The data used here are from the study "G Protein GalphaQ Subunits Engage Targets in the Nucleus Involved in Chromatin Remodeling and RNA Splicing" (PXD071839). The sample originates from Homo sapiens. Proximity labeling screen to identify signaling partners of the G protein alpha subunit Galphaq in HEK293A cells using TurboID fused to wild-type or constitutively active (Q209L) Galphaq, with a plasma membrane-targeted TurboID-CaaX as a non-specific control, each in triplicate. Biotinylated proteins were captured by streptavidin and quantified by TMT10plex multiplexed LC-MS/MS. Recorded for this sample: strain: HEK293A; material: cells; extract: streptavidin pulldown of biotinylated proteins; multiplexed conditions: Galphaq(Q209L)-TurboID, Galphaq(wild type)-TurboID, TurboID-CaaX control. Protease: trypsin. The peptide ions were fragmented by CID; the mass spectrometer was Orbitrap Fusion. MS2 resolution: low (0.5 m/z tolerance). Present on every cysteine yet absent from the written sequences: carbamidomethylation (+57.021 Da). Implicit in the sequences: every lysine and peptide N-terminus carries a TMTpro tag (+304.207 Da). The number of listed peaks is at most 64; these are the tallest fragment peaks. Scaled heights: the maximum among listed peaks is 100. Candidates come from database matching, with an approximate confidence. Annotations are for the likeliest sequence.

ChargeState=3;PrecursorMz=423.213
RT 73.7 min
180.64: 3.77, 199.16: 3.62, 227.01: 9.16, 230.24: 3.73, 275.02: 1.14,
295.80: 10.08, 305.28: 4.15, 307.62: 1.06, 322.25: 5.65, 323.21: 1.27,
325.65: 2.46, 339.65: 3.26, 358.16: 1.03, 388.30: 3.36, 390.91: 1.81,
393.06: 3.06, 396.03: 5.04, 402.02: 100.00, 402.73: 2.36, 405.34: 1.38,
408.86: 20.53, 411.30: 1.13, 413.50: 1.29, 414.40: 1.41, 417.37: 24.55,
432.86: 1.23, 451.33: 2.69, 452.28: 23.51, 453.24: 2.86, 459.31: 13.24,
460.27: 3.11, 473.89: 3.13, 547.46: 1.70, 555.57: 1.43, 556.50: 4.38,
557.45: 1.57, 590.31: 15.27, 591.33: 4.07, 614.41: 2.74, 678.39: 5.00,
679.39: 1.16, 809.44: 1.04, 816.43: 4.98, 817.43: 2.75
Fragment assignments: 230.24 [y3 2+], 295.80 [y4 2+], 305.28 [y2-NH3], 322.25 [y2], 408.86 [y6 2+], 417.37 [p-H2O 3+], 452.28 [b1], 453.24 [b1 13C], 459.31 [y3], 460.27 [y3 13C], 473.89 [b5 2+], 590.31 [y4], 591.33 [y4 13C], 678.39 [b3], 679.39 [b3 13C], 809.44 [b4], 816.43 [y6], 817.43 [y6 13C]
First choice: M(ox)PEMHFR - confident
Mods: oxidation on M1 | Intensity explained: 48% | Bonds covered: 4 of 6 | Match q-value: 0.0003 | Source protein: Neuroblast differentiation-associated protein AHNAK (AHNAK, Q09666) | Position in protein: 1057-1063 | Species: Homo sapiens | Neutral mass: 1266.617 Da